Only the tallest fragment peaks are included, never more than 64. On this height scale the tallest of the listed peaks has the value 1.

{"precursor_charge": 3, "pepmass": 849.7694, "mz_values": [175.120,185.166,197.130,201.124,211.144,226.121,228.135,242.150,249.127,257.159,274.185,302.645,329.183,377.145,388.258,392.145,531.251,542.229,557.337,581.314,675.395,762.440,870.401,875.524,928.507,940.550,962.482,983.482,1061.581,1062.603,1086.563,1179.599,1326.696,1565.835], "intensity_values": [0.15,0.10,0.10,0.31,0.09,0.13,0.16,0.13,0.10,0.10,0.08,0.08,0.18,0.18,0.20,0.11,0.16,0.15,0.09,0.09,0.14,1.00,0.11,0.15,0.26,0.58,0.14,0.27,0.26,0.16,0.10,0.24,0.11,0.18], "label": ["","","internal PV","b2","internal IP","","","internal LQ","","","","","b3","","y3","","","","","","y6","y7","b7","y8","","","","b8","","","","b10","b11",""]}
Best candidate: SLQIMC(+57.02)HIPVFC(+57.02)WISSTVLQK (confident)
Modified residues: carbamidomethylation on C6 and carbamidomethylation on C12
Elemental formula: C115H183N29O30S3
Calculated monoisotopic mass: 2546.2848 Da
Precursor mass error: +0.6 ppm
Bonds covered: 10 of 20
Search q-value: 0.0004

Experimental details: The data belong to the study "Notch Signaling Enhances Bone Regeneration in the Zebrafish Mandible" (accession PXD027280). The specimen is from Danio rerio. The study asks how Notch signaling affects bone regeneration after mandibular injury in zebrafish, using pharmacological Notch inhibition and conditional transgenic Notch stimulation. Proteomics of the regenerating mandible tissue was used to examine how Notch shapes the metabolic landscape of the callus. Sample details: material: regenerating mandible tissue. Enzyme: trypsin. Acquisition was done on Q Exactive HF. These are deconvoluted peaks, so an ion of higher charge, the precursor included, can appear at its 1+ m/z.